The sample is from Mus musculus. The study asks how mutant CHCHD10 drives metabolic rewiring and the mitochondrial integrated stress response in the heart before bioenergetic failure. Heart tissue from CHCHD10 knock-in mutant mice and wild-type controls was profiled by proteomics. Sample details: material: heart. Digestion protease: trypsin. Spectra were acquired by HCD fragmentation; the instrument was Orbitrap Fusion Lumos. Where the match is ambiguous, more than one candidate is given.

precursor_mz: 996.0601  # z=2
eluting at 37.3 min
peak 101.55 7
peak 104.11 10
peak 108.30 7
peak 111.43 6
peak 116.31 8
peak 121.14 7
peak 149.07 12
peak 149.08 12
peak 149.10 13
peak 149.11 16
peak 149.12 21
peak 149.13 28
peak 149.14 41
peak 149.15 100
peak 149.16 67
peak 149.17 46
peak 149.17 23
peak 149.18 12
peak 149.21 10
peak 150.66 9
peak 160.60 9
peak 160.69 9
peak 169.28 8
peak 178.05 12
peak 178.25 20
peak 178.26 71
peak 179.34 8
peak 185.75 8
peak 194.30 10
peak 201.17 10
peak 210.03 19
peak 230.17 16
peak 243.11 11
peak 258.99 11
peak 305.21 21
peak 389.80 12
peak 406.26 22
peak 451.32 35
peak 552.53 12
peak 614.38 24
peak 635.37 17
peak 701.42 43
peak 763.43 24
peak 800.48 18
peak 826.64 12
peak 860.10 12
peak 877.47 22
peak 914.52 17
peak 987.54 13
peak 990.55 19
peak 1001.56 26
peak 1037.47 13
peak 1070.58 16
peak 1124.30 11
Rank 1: (tmtpro)-TTQQNISNVSYK(tmtpro) (0.99)
Chemical formula: C74[13C]14H145N19[15N]4O28
Error: +3.8 ppm
Intensity explained: 28%
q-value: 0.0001
Organism: Mus musculus
Assignments: 701.42 is y3, 451.32 is y1, 1001.56 is y6, 614.38 is y2, 763.43 is b4, 406.26 is b1, 877.47 is b5, 305.21 is cleaved tag, 990.55 is b6, 800.48 is y4, 635.37 is b3, 914.52 is y5, 987.54 is p-NH3²⁺